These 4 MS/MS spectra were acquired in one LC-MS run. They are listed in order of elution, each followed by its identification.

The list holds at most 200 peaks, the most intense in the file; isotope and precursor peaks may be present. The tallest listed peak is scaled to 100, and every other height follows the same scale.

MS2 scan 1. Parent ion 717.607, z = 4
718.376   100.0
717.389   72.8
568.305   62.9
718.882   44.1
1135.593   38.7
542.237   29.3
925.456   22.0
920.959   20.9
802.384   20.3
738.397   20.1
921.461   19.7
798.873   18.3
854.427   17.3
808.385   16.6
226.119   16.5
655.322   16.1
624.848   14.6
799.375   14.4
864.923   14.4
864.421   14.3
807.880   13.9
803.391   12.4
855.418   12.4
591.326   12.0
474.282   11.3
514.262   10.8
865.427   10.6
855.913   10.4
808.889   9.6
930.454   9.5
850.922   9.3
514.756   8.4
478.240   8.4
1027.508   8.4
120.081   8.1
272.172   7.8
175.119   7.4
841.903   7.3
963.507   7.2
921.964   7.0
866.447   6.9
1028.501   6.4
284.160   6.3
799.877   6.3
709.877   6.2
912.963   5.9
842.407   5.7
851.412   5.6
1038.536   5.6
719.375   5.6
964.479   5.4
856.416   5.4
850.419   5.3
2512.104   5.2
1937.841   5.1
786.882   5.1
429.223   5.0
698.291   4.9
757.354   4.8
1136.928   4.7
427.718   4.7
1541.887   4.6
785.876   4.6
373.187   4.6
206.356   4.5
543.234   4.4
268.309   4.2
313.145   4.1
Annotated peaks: 175.119 -> y1 +R; 542.237 -> y4 +GM(+15.99)Y; 655.322 -> y5 +L; 802.384 -> y6 +F; 930.454 -> y7 +Q; 1027.508 -> y8 +P; 514.262 -> y8++; 429.223 -> b3 +KYH; 757.354 -> b12++; 807.880 -> b13++ +T; 864.421 -> b14++ +L; 920.959 -> b15++ +L; 478.240 -> y4-CH4SO; 591.326 -> y5-CH4SO; 738.397 -> y6-CH4SO; 866.447 -> y7-CH4SO; 963.507 -> y8-CH4SO; 514.756 -> b8-NH3++; 798.873 -> b13-H2O++; 855.418 -> b14-H2O++; 373.187 -> int(PQF); 120.081 -> F immonium; 799.375 -> b13-H2O++ isotope; 799.877 -> b13-H2O++ 2nd isotope; 803.391 -> y6 isotope; 808.385 -> b13++ isotope; 808.889 -> b13++ 2nd isotope; 855.913 -> b14-H2O++ isotope; 856.416 -> b14-H2O++ 2nd isotope; 864.923 -> b14++ isotope; 865.427 -> b14++ 2nd isotope; 921.461 -> b15++ isotope; 921.964 -> b15++ 2nd isotope
Assignment: KYHQFIVEC(+57.02)HGNTLLPQFLGM(+15.99)YR - strong
Chemical formula: C131H195N35O34S2
Calculated monoisotopic mass: 2866.4047 Da
Matched intensity: 42%
Bonds covered: 10 of 22
Residues the ladder does not order: K1-H3, Q4-N12, G20-Y22

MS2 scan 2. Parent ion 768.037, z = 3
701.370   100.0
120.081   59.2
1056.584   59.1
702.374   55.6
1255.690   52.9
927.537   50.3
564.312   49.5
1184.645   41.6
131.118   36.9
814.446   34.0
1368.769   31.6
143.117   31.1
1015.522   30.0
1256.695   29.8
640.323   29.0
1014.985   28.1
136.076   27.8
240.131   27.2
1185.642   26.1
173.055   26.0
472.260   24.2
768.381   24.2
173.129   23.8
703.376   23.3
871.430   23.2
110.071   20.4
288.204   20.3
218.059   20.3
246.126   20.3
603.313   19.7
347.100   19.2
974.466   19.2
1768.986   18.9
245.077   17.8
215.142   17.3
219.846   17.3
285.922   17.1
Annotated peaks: 288.204 -> y2 +LR; 564.312 -> y4 +FE; 701.370 -> y5 +H; 814.446 -> y6 +I; 927.537 -> y7 +L; 1056.584 -> y8 +E; 1184.645 -> y9 +Q; 1255.690 -> y10 +A; 1368.769 -> y11 +L; 871.430 -> y14++ +EDE; 1014.985 -> y17++ +GET; 246.126 -> a2; 218.059 -> int(C(+57.02)G); 245.077 -> int(ED); 347.100 -> int(C(+57.02)GE); 110.071 -> H immonium; 120.081 -> F immonium; 702.374 -> y5 isotope; 703.376 -> y5 2nd isotope; 1185.642 -> y9 isotope; 1256.695 -> y10 isotope
Assignment: LC(+57.02)GETEDELAQELIHFELR - very strong
Chemical formula: C99H156N26O35S
Calculated monoisotopic mass: 2301.0947 Da
Matched intensity: 67%
Bonds covered: 11 of 18
Residues the ladder does not order: L1-C2, G3-T5, E6-E8, F16-E17, L18-R19

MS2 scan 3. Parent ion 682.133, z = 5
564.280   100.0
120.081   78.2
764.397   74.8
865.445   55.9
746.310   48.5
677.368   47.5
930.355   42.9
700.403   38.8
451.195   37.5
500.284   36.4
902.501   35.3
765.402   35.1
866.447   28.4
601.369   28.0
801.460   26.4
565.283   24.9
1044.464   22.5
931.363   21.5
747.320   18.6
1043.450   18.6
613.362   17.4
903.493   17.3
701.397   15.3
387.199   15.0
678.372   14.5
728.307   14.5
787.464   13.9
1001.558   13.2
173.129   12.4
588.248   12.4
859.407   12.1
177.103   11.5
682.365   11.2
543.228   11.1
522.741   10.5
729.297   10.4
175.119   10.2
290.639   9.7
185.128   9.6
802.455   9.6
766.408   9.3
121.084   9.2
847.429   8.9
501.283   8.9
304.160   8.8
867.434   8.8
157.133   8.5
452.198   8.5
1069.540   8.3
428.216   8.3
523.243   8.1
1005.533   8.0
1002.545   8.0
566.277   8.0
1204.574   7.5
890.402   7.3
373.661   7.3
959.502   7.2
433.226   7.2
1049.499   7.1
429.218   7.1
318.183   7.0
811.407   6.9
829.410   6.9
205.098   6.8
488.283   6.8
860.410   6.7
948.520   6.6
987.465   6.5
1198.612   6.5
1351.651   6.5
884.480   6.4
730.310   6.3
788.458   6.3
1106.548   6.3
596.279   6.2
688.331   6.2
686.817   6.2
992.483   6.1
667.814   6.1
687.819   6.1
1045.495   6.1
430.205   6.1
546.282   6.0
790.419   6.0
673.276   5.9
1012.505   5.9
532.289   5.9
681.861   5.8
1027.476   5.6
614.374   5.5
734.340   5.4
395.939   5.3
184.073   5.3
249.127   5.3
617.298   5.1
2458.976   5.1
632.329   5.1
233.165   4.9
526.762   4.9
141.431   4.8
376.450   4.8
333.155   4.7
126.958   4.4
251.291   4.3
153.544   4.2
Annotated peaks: 175.119 -> y1 +R; 304.160 -> y2 +E; 451.195 -> y3 +M(+15.99); 564.280 -> y4 +L; 677.368 -> y5 +L; 764.397 -> y6 +S; 865.445 -> y7 +T; 433.226 -> y7++; 1012.505 -> y8 +F; 1069.540 -> y9 +G; 185.128 -> b2 +LA; 428.216 -> b4 +DQ; 588.248 -> b5 +C(+57.02); 746.310 -> b7 +TG; 859.407 -> b8 +L; 987.465 -> b9 +Q; 1044.464 -> b10 +G; 387.199 -> y3-CH4SO; 500.284 -> y4-CH4SO; 613.362 -> y5-CH4SO; 700.403 -> y6-CH4SO; 847.429 -> y7-H2O; 948.520 -> y8-CH4SO; 1005.533 -> y9-CH4SO; 526.762 -> y9-NH3++; 734.340 -> y15-H2O++; 728.307 -> b7-H2O; 729.297 -> b7-NH3; 157.133 -> a2; 177.103 -> int(GF-CO); 205.098 -> int(GF); 318.183 -> int(GFL); 333.155 -> int(QGF); 120.081 -> F immonium; 121.084 -> F immonium isotope; 452.198 -> y3 isotope; 501.283 -> y4-CH4SO isotope; 565.283 -> y4 isotope; 678.372 -> y5 isotope; 765.402 -> y6 isotope; 766.408 -> y6 2nd isotope; 860.410 -> b8 isotope; 866.447 -> y7 isotope
Assignment: LADQC(+57.02)TGLQGFLVFHSFGGGTGSGFTSLLM(+15.99)ER - very strong
Chemical formula: C150H228N40O47S2
Calculated monoisotopic mass: 3405.6122 Da
Matched intensity: 60%
Bonds covered: 16 of 31
Residues the ladder does not order: L1-A2, D3-Q4, T6-G7, F11-S23

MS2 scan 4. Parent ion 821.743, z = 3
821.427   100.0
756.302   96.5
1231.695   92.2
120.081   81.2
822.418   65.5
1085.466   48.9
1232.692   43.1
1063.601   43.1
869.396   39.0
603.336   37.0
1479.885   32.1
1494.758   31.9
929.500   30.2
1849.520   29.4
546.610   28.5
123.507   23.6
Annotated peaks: 603.336 -> y5; 1063.601 -> y9; 1231.695 -> y11 +PA; 756.302 -> b6; 869.396 -> b7 +L; 1085.466 -> b9 +TD; 120.081 -> F immonium; 1232.692 -> y11 isotope
Assignment: HM(+15.99)EEVNLTDFPAFSIIVDELK - strong
Chemical formula: C111H171N25O36S
Calculated monoisotopic mass: 2462.2039 Da
Matched intensity: 58%
Bonds covered: 6 of 20
Residues the ladder does not order: H1-N6, T8-D9, P11-A12, F13-I16, V17-K21

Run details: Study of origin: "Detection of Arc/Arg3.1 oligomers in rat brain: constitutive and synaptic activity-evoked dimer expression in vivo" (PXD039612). The sample material stems from Rattus norvegicus. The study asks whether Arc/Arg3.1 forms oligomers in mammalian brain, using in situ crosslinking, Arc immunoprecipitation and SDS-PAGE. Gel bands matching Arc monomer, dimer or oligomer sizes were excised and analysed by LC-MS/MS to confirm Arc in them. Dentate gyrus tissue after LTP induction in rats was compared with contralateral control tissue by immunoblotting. Protein digestion was performed with trypsin. The fragmentation method was HCD, and the measurements were made on Orbitrap Exploris 480.